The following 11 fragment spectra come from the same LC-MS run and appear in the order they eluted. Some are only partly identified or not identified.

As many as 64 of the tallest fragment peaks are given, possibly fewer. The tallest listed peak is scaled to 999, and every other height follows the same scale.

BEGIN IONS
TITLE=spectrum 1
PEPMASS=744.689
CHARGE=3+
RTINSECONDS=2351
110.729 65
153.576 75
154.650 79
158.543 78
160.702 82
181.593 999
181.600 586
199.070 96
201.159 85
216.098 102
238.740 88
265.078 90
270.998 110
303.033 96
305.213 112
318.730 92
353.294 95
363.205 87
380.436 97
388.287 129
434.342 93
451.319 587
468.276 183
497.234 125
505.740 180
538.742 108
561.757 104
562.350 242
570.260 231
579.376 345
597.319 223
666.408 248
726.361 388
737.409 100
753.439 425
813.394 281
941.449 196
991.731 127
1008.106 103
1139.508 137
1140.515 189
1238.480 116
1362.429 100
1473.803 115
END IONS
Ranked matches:
1. [TMTpro]-YEESQS[Phospho]ELESSQK[TMTpro] | 99%
Modified residues: a TMTpro tag on the N-terminus, phosphorylation on S6 and a TMTpro tag on K13; Theoretical neutral mass: 2231.0492 Da
Ion assignments:
305.21 whole tag
451.32 y1
468.28 b1
562.35 y2-NH3
579.38 y2
597.32 b2
666.41 y3
726.36 b3
753.44 y4
813.39 b4
941.45 b5
1139.51 b7-H3PO4
1140.52 b7-H3PO4 M+1

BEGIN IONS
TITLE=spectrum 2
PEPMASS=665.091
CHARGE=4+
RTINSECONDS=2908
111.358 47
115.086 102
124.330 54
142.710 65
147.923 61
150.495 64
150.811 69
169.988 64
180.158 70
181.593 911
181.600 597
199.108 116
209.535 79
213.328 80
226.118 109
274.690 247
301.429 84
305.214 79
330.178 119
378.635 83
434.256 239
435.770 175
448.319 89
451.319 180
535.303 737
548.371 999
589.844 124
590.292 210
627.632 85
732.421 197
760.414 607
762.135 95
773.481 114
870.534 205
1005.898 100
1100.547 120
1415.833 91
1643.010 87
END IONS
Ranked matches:
1. [TMTpro]-ETPQPEGGPPSPAGT[Phospho]PPQPK[TMTpro] | 65%
2. [TMTpro]-ETPQPEGGPPS[Phospho]PAGTPPQPK[TMTpro] | 25%
Organism: Mus musculus
Ion assignments (best match):
199.11 internal-TP
226.12 internal-PQ
274.69 y2^2
305.21 whole tag
434.26 b1
435.77 y5^2
451.32 y1
535.30 b2
548.37 y2
589.84 y9-H3PO4^2
732.42 a4
760.41 b4
773.48 y4
870.53 y5
1100.55 b8

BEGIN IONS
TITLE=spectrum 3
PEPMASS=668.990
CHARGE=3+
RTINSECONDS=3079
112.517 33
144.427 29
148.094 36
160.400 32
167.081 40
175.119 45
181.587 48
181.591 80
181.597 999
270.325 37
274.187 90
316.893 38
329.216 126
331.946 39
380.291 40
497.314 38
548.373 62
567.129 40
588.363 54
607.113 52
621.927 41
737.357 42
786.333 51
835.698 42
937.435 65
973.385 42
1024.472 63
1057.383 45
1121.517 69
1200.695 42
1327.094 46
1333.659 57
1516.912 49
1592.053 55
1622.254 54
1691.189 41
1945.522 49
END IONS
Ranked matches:
1. [TMTpro]-TLS[Phospho]PTPSAEGYQDVR | 80%
2. [TMTpro]-TLSPT[Phospho]PSAEGYQDVR | 15%
3. [TMTpro]-T[Phospho]LSPTPSAEGYQDVR | 5%
Organism: Mus musculus
Ion assignments (best match):
175.12 y1
274.19 y2
588.36 b3-H3PO4
737.36 y6
937.44 y8
1024.47 y9
1121.52 y10

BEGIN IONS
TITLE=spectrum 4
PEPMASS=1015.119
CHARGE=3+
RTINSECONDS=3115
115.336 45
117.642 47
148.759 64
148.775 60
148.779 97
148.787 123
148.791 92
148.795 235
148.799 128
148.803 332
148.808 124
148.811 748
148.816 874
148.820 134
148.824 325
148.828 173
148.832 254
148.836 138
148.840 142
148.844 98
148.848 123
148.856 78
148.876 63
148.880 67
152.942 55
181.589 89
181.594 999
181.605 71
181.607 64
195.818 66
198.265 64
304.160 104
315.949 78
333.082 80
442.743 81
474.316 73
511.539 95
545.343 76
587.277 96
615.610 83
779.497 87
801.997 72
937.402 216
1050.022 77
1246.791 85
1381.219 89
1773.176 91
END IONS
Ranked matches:
1. [TMTpro]-GEEDSDVSLAPAVQQM[Oxidation]SS[Phospho]PQPADER | 30%
2. [TMTpro]-GEEDSDVS[Phospho]LAPAVQQM[Oxidation]SSPQPADER | 20%
3. [TMTpro]-GEEDSDVSLAPAVQQM[Oxidation]S[Phospho]SPQPADER | 10%
4. [TMTpro]-LPHEEEEGPGAGDEMSC[Carbamidomethyl]GSSGASHRR | 5%
Ion assignments (best match):
304.16 y2
587.28 y5
937.40 b6

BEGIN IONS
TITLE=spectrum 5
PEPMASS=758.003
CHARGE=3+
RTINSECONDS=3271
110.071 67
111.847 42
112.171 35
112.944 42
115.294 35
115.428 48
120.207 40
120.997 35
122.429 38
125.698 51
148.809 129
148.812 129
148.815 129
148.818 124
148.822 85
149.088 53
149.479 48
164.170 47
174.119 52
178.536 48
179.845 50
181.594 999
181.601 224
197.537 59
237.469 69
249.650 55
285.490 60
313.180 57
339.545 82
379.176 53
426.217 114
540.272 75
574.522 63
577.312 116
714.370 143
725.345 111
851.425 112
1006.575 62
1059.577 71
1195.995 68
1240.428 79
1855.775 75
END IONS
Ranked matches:
1. [TMTpro]-GAFS[Phospho]DSEDIDHHSLMAR | 60%
2. [TMTpro]-GAFSDS[Phospho]EDIDHHSLMAR | 30%
Organism: Mus musculus
Ion assignments (best match):
110.07 imm(H)
426.22 y7^2
540.27 y9^2
577.31 y5
714.37 y6
725.35 precursor-H3PO4^3
851.43 y7

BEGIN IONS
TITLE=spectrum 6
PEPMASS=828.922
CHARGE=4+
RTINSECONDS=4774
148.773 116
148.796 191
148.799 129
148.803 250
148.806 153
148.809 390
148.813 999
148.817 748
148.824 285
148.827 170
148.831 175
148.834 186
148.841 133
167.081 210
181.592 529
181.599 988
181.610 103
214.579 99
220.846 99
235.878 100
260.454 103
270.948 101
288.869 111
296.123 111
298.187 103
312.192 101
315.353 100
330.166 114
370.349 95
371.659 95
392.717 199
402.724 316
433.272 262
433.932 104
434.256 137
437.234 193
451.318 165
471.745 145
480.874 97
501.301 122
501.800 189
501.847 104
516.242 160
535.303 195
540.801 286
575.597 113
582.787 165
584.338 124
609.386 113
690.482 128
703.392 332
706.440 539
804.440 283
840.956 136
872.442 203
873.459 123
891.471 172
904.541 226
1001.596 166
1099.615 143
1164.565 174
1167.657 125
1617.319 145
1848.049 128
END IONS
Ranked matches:
1. [TMTpro]-ETPATSSEGVTAVPSEISPS[Phospho]PPTPASK[TMTpro] | 95%
Modified residues: a TMTpro tag on the N-terminus, phosphorylation on S20 and a TMTpro tag on K27; Theoretical neutral mass: 3311.6671 Da; Organism: Mus musculus
Ion assignments:
330.17 internal-SEI
434.26 b1
451.32 y1
501.30 y7^2
535.30 b2
584.34 y9-H3PO4^2
609.39 y3
703.39 b4
706.44 y4
804.44 b5
840.96 y14-H3PO4^2
873.46 b6-H2O
891.47 b6
904.54 y6
1001.60 y7
1164.57 b9
1167.66 y9-H3PO4

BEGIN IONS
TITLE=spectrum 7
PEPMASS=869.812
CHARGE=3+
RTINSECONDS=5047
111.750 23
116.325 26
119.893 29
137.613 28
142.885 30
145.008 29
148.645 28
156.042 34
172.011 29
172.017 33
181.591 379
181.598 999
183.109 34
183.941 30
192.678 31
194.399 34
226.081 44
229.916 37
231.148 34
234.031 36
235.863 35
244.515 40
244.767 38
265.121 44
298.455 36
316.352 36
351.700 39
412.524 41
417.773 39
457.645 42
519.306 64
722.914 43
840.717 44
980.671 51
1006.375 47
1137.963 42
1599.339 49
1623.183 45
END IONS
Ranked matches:
1. [TMTpro]-VDPIMSDVTPTS[Phospho]PK[TMTpro]K[TMTpro] | 40%
2. [TMTpro]-VDPIMSDVT[Phospho]PTSPK[TMTpro]K[TMTpro] | 10%
3. [TMTpro]-VDPIMS[Phospho]DVTPTSPK[TMTpro]K[TMTpro] | 10%
Ion assignments (best match):
519.31 b2
980.67 y3

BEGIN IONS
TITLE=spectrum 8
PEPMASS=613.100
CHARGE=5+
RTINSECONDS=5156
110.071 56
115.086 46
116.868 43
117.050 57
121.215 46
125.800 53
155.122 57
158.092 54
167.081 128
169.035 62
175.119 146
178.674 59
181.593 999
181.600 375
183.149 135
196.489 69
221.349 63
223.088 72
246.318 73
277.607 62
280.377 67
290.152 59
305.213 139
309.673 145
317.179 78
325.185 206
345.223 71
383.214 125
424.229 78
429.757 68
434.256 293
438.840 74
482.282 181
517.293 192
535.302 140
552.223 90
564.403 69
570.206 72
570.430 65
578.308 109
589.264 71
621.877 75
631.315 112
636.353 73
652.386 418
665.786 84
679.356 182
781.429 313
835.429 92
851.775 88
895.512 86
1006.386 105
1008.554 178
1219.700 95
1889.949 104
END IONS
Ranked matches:
1. [TMTpro]-ETTS[Phospho]DPSRTPEEEPLNLEGLVAHR | 60%
2. [TMTpro]-ETTSDPSRT[Phospho]PEEEPLNLEGLVAHR | 15%
3. [TMTpro]-ETTSDPS[Phospho]RTPEEEPLNLEGLVAHR | 10%
Organism: Mus musculus
Ion assignments (best match):
110.07 imm(H)
158.09 y1-NH3
175.12 y1
305.21 whole tag
325.19 internal-PLN
383.21 y3
434.26 b1
482.28 y4
517.29 b2-H2O
535.30 b2
631.32 b9-H3PO4^2
636.35 b3
652.39 y6
781.43 y7
1008.55 y9

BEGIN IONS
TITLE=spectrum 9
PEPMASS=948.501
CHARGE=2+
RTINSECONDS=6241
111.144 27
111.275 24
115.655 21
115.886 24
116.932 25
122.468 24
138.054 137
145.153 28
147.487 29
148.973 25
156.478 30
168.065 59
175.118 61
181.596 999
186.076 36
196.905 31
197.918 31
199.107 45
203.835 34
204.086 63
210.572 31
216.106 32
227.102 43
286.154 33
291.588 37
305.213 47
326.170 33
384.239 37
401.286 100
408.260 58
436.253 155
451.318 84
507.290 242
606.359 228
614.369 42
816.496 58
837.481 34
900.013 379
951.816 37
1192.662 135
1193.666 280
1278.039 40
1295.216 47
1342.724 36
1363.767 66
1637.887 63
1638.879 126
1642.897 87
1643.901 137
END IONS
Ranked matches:
1. [TMTpro]-MAVPIS[Phospho]VSNPDLLR | 50%
2. [TMTpro]-MAVPISVS[Phospho]NPDLLR | 40%
Organism: Mus musculus
Ion assignments (best match):
175.12 y1
305.21 whole tag
326.17 internal-PDL
401.29 y3
408.26 a1
436.25 b1
507.29 b2
606.36 b3
816.50 b5
1192.66 y11-H3PO4

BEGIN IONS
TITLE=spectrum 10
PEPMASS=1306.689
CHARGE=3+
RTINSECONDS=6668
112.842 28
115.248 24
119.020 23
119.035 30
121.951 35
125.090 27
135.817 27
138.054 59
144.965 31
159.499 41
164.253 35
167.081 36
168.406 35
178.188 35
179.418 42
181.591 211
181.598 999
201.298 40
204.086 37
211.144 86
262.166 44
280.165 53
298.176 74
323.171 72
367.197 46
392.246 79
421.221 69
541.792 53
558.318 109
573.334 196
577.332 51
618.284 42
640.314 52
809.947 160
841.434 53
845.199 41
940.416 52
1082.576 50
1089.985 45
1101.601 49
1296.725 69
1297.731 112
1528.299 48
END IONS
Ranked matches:
1. [TMTpro]-SPS[Phospho]PGELQVLSPLSPLSPEPPGAPVSQALQPTSLR | 55%
Ion assignments:
280.17 internal-LSP-H2O
298.18 internal-LSP
323.17 internal-PPGA
392.25 b1
541.79 y10-H2O^2
558.32 b3-H3PO4
573.33 y5
809.95 y16^2
841.43 b6-H3PO4
1082.58 b8-H3PO4
1296.73 y12

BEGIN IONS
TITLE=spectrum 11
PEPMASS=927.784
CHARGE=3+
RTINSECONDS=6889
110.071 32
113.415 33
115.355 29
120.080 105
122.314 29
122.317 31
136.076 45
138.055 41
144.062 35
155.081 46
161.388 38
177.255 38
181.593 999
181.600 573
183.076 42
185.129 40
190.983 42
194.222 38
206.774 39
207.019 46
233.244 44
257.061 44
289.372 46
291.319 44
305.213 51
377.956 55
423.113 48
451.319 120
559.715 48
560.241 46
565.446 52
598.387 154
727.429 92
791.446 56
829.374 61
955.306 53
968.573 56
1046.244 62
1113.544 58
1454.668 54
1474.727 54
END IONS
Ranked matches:
1. [TMTpro]-GSS[Phospho]NVFSM[Oxidation]FEQAQIQEFK[TMTpro] | 50%
2. [TMTpro]-GS[Phospho]SNVFSM[Oxidation]FEQAQIQEFK[TMTpro] | 30%
3. [TMTpro]-GSSNVFS[Phospho]M[Oxidation]FEQAQIQEFK[TMTpro] | 10%
Organism: Mus musculus
Ion assignments (best match):
120.08 imm(F)
305.21 whole tag
451.32 y1
598.39 y2
727.43 y3
829.37 b5
968.57 y5

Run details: Taxonomy: Mus musculus. Sample details: strain: Collaborative Cross strains (mixed in multiplex); material: heart; treatment: fasted 6 hours; extract: Fe-NTA phosphopeptide enrichment; multiplexed samples: male and female mice of 58 Collaborative Cross strains plus pooled reference. Digest: trypsin. MS2 fragmentation method: HCD.